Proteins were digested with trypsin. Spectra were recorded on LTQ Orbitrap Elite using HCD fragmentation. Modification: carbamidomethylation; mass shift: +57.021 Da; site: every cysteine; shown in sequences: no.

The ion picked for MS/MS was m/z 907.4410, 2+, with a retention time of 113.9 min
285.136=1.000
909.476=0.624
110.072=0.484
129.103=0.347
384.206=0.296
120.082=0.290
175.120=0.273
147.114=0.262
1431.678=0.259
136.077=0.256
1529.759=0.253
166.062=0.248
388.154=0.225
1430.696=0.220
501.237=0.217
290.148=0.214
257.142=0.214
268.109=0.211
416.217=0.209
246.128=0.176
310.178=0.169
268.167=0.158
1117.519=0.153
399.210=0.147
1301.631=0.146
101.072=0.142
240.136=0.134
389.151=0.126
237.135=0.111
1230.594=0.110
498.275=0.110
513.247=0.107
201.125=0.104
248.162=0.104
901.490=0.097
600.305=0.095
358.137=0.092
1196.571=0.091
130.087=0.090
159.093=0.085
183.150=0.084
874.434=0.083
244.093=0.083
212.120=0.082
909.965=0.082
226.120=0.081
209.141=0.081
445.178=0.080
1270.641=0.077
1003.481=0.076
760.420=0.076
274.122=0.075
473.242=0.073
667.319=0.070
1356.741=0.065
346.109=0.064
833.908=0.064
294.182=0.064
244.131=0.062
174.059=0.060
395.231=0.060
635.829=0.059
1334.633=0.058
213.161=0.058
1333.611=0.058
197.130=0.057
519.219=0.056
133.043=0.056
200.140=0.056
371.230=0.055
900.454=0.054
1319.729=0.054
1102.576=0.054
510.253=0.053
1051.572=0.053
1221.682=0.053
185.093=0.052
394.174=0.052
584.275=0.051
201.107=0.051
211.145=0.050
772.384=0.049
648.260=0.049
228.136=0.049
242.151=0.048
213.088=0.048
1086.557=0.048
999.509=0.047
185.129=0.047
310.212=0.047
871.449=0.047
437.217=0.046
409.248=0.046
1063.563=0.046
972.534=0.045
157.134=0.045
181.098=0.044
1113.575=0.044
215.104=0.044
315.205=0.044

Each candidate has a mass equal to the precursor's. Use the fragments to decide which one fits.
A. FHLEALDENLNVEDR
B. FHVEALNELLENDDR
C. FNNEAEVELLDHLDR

Best fit: B
Matched b and y ions stand at 5 for A, 16 for B and 3 for C.

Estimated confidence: almost certain, 99%
Matched peaks:
b2 285.14
immonium H 110.07
b3 384.21
immonium F 120.08
y1 175.12
y13 1529.76
y3-NH3 388.15
y12 1430.70
y2 290.15
a2 257.14
y9 1117.52
y11 1301.63
y10 1230.59
b4 513.25
y7 874.43
y8 1003.48
y14 2+ 833.91
y4 519.22
b5 584.28
y5 648.26
int. HVEA 437.22